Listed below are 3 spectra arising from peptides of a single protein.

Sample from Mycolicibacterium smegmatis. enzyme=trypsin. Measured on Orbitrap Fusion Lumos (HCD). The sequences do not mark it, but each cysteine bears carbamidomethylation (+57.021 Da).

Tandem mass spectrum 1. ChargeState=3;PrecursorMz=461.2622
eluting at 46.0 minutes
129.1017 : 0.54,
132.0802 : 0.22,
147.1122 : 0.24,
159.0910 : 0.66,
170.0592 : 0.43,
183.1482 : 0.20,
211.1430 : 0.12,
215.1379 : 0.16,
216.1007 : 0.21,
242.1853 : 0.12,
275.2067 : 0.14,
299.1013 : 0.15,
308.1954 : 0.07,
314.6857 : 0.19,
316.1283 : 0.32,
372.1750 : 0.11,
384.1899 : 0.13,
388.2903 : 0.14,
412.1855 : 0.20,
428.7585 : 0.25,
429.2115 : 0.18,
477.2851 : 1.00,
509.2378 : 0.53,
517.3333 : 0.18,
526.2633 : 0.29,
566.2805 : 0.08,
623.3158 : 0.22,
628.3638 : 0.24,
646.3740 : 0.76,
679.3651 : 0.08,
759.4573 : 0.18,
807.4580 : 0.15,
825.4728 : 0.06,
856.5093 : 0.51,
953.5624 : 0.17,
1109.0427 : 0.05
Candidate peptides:
1) WELPPIEELKK, 0.99
Labelled peaks: 147.11 -> y1 +K; 275.21 -> y2 +K; 388.29 -> y3 +L; 517.33 -> y4 +E; 646.37 -> y5 +E; 759.46 -> y6 +I; 856.51 -> y7 +P; 428.76 -> y7^2+; 953.56 -> y8 +P; 477.29 -> y8^2+; 316.13 -> b2 +WE; 429.21 -> b3 +L; 526.26 -> b4 +P; 623.32 -> b5 +P; 129.10 -> y1-H2O; 628.36 -> y5-H2O; 314.69 -> y5-H2O^2+; 183.15 -> internal-LP-CO; 211.14 -> internal-LP; 242.19 -> internal-LK; 308.20 -> internal-LPP; 372.18 -> internal-IEE; 566.28 -> internal-PPIEE; 679.37 -> internal-PPIEEL; 159.09 -> immonium W

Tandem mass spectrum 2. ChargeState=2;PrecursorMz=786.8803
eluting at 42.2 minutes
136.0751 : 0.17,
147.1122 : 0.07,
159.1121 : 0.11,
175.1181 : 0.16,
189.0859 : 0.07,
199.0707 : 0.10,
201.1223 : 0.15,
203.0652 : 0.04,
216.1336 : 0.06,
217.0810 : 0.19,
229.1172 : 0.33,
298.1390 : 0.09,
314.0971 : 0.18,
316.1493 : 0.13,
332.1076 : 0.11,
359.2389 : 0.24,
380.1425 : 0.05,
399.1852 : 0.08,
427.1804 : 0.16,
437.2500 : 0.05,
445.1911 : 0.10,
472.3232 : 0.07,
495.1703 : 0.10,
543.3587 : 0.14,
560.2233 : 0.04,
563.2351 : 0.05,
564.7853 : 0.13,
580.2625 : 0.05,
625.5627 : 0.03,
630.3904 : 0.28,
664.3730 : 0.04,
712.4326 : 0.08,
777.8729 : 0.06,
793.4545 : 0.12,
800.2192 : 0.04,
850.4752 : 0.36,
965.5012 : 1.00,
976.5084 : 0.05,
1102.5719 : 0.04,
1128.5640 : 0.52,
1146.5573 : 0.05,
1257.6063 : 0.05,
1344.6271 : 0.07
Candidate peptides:
1) IDSEYN[Deamidated]GYSAIAIR, 0.99
Labelled peaks: 175.12 -> y1 +R; 359.24 -> y3 +AI; 472.32 -> y4 +I; 543.36 -> y5 +A; 630.39 -> y6 +S; 793.45 -> y7 +Y; 850.48 -> y8 +G; 965.50 -> y9 +N[Deamidated]; 1128.56 -> y10 +Y; 564.79 -> y10^2+; 1257.61 -> y11 +E; 1344.63 -> y12 +S; 229.12 -> b2 +ID; 316.15 -> b3 +S; 445.19 -> b4 +E; 298.14 -> b3-H2O; 427.18 -> b4-H2O; 201.12 -> a2; 777.87 -> p-H2O^2+; 189.09 -> internal-SE-CO; 199.07 -> internal-SE-H2O; 203.07 -> internal-DS; 217.08 -> internal-SE; 314.10 -> internal-DSE-H2O; 332.11 -> internal-DSE; 380.14 -> internal-SEY; 495.17 -> internal-DSEY; 136.08 -> immonium Y

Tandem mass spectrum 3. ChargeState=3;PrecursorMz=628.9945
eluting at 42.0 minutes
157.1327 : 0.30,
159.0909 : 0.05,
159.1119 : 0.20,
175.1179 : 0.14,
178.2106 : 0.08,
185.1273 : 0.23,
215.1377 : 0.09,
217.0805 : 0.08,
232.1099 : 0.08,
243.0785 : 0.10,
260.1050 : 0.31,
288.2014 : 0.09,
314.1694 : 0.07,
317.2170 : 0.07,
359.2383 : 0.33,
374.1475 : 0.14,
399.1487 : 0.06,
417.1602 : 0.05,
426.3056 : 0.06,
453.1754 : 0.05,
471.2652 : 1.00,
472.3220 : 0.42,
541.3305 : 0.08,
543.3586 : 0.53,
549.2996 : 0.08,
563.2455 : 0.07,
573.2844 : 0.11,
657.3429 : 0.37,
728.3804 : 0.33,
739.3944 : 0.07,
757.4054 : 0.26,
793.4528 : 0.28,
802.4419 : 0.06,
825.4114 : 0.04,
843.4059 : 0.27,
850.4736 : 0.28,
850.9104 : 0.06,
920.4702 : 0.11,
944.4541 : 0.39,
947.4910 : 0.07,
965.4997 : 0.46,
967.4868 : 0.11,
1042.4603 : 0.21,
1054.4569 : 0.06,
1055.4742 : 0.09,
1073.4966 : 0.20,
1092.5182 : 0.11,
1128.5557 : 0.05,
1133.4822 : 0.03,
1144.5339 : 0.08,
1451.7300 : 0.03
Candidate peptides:
1) ALKIDSEYN[Deamidated]GYSAIAIR, 0.99
Labelled peaks: 175.12 -> y1 +R; 288.20 -> y2 +I; 359.24 -> y3 +A; 472.32 -> y4 +I; 543.36 -> y5 +A; 793.45 -> y7 +YS; 850.47 -> y8 +G; 965.50 -> y9 +N[Deamidated]; 1128.56 -> y10 +Y; 185.13 -> b2 +AL; 426.31 -> b4 +KI; 541.33 -> b5 +D; 757.41 -> b7 +SE; 920.47 -> b8 +Y; 1092.52 -> b10 +N[Deamidated]G; 947.49 -> y9-H2O; 739.39 -> b7-H2O; 157.13 -> a2; 217.08 -> internal-SE

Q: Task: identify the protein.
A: Geranylgeranyl reductase (MSMEI_0998, I7G7T9).

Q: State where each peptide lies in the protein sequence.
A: ALKIDSEYNGYSAIAIR (165-181), IDSEYNGYSAIAIR (168-181), WELPPIEELKK (254-264).

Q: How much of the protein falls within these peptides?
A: covered=28; length=395 residues; coverage=7%